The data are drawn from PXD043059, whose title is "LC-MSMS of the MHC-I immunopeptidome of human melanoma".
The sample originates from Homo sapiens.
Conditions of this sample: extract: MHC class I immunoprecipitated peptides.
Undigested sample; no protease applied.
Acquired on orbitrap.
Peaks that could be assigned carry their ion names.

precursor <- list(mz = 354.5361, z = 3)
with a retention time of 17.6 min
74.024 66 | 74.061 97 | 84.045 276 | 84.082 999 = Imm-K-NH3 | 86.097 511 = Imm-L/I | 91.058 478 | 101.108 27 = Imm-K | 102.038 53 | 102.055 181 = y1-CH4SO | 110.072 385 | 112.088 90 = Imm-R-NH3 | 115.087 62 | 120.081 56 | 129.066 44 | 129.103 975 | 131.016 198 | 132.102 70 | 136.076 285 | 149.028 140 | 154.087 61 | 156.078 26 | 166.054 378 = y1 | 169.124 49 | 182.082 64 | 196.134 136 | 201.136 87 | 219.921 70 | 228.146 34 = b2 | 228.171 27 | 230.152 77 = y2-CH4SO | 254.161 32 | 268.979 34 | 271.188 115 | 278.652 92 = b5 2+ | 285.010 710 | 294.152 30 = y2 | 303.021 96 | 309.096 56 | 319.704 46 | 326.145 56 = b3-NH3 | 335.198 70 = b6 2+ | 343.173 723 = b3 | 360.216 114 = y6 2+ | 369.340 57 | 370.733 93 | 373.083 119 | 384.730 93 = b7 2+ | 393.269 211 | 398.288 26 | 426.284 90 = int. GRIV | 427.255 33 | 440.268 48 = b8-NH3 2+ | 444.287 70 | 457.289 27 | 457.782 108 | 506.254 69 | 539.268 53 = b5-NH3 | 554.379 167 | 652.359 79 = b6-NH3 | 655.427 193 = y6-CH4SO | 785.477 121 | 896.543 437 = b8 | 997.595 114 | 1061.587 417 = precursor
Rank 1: RADGRIVKM[Oxidation]
Confidence in the match: near certain, 99%
Close rivals: none
Mods: oxidation on M9
Molecular formula: C43H80N16O13S
Theoretical neutral mass: 1060.5811 Da
Mass error: +5.0 ppm
Backbone bonds with an ion: 6 of 8
Protein: 26S proteasome non-ATPase regulatory subunit 12 (PSMD12, O00232)
Taxon: Homo sapiens